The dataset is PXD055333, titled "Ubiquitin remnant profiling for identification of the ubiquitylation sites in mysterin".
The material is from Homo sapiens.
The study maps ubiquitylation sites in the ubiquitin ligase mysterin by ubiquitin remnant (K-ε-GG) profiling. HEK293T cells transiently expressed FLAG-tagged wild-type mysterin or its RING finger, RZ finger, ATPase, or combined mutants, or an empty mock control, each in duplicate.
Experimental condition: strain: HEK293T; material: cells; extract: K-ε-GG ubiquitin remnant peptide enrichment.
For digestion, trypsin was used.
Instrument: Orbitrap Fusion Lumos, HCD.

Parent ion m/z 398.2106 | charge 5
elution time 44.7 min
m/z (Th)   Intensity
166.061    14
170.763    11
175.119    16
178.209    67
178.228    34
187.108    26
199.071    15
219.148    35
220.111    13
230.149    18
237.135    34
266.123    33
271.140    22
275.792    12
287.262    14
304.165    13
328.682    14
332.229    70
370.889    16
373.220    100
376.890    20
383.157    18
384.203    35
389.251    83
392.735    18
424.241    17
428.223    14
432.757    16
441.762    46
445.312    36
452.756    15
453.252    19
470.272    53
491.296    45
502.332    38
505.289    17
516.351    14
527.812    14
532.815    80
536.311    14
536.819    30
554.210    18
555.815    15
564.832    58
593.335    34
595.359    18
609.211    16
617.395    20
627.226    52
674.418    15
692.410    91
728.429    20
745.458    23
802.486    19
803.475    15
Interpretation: NDTKEDVFVHQTAIK(gg)K (0.75); NDTKEDVFVHQTAIKK(gg) (0.15)
Measured neutral mass: 1986.017 Da
Assigned peaks under the best match:
m/z 389.251: y2
m/z 392.735: y6-18^2
m/z 470.272: y7^2
m/z 502.332: y3
m/z 593.335: y9^2
m/z 674.418: y5
m/z 802.486: y6